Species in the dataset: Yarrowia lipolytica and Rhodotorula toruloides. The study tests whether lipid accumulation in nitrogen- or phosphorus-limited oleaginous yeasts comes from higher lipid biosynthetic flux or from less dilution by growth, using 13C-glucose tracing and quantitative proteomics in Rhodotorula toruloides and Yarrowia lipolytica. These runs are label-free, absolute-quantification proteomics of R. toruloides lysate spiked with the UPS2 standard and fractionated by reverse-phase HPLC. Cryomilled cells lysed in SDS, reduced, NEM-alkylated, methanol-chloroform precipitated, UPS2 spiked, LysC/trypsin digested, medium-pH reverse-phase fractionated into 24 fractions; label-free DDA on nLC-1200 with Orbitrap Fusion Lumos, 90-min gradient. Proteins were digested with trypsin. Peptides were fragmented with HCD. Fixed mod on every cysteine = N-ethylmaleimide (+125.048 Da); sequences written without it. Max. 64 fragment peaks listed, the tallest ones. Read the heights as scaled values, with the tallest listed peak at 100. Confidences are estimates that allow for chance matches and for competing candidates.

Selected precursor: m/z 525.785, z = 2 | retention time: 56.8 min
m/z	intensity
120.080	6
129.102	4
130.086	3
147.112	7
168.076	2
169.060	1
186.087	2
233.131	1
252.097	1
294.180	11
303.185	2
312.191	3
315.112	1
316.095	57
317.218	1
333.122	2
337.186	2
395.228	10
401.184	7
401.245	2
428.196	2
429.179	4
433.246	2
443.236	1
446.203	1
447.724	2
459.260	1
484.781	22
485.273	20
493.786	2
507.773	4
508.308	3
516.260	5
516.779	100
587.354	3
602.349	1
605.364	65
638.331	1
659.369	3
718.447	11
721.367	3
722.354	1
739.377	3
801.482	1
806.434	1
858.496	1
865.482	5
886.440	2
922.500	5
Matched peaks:
y1 +K	147.11
y2 +F	294.18
y3 +T	395.23
y4 +L	508.31
y5 +P	605.36
y5^2	303.19
y6 +L	718.45
y7 +M[+15.9949]	865.48
y7^2	433.25
y8 +G	922.50
b2 +QG	186.09
b3 +M[+15.9949]	333.12
b4 +L	446.20
y1-H2O	129.10
y1-NH3	130.09
y5-H2O	587.35
y7-CH4SO	801.48
y7-CH4SO^2	401.25
b2-H2O	168.08
b2-NH3	169.06
b3-H2O	315.11
b3-NH3	316.10
b4-H2O	428.20
b4-NH3	429.18
b6-H2O	638.33
b7-H2O	739.38
b8-H2O	886.44
precursor-CH4SO^2	493.79
precursor-H2O^2	516.78
int(PLT)	312.19
int(PLTF)	459.26
Imm-F	120.08
Best hit: QGM[+15.9949]LPLTFK
Conf.: secure
Mods: oxidation on M3; Calculated monoisotopic mass: 1049.5580 Da; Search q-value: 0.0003